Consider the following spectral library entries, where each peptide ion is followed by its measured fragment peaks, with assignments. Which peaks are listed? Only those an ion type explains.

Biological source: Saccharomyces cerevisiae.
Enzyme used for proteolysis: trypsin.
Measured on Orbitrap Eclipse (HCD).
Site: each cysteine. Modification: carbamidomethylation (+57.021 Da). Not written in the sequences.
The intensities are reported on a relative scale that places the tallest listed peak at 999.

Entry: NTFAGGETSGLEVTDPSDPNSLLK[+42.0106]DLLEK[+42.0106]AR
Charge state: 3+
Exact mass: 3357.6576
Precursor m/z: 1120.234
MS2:
175.12 <237> "y1"
188.10 <68> "a2"
198.09 <67> "b2-H2O"
212.10 <183> "int PN"
216.10 <154> "b2"
246.16 <227> "y2"
281.13 <143> "int PNS-H2O"
282.11 <138> "int DPS-H2O"
299.14 <209> "int PNS"
300.12 <327> "int DPS"
345.16 <70> "b3-H2O"
363.17 <160> "b3"
399.23 <109> "int LK[+42.0106]D"
412.22 <99> "int PNSL"
416.26 <408> "y3"
434.20 <130> "b4"
511.22 <83> "int PSDPN"
525.31 <75> "int PNSLL"
545.31 <577> "y4"
598.25 <81> "int PSDPNS"
658.39 <490> "y5"
659.28 <61> "b7-H2O"
677.29 <125> "b7"
760.33 <66> "b8-H2O"
771.47 <576> "y6"
778.34 <78> "b8"
782.44 <62> "y13-NH3 2+"
790.96 <195> "y13 2+"
847.36 <58> "b9-H2O"
886.50 <957> "y7"
932.00 <69> "y16-NH3 2+"
940.51 <130> "y16 2+"
941.01 <207> "y16 2+ isotope"
1018.46 <96> "b11-NH3"
1035.48 <89> "b11"
1056.61 <999> "y8"
1146.51 <71> "b12-H2O"
1147.50 <99> "b12-NH3"
1164.52 <146> "b12"
1169.69 <938> "y9"
1246.57 <72> "b13-NH3"
1263.59 <98> "b13"
1282.77 <257> "y10"
1369.81 <348> "y11"
1479.67 <112> "b15"
1483.85 <140> "y12"
1580.91 <778> "y13"
1695.94 <64> "y14"
1696.93 <99> "y14 isotope"
1880.02 <180> "y16"
END
Estimated probability: 90%

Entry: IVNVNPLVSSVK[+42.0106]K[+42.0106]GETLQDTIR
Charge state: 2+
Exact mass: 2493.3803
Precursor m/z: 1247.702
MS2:
175.12 <86> "y1"
183.15 <69> "int PL-CO"
185.17 <97> "a2"
186.12 <128> "int VN-CO"
211.14 <88> "int PL"
212.10 <36> "int NP"
213.16 <124> "b2"
214.12 <193> "int VN"
310.21 <78> "int PLV"
313.19 <36> "int VNV"
325.19 <102> "int NPL"
327.20 <490> "b3"
328.16 <110> "int NVN"
389.25 <223> "y3"
397.24 <35> "int PLVS"
398.28 <90> "a4"
424.26 <82> "int VNPL"
425.22 <29> "int NVNP"
426.27 <108> "b4"
427.23 <65> "int VNVN"
444.25 <31> "int SSVK[+42.0106]"
504.28 <73> "y4"
523.29 <60> "b5-NH3"
540.31 <107> "b5"
620.34 <84> "b6-NH3"
632.34 <76> "y5"
637.37 <91> "b6"
733.43 <56> "b7-NH3"
745.42 <64> "y6"
750.45 <53> "b7"
832.50 <30> "b8-NH3"
846.47 <147> "y7"
849.52 <42> "b8"
975.51 <66> "y8"
1032.53 <473> "y9"
1202.64 <307> "y10"
1372.75 <407> "y11"
1471.82 <158> "y12"
1558.85 <296> "y13"
1627.87 <69> "y14-H2O"
1645.88 <999> "y14"
1726.93 <28> "y15-H2O"
1744.95 <265> "y15"
1858.03 <74> "y16"
1937.07 <38> "y17-H2O"
1938.08 <58> "y17-H2O isotope"
1955.09 <709> "y17"
END
Estimated probability: 90%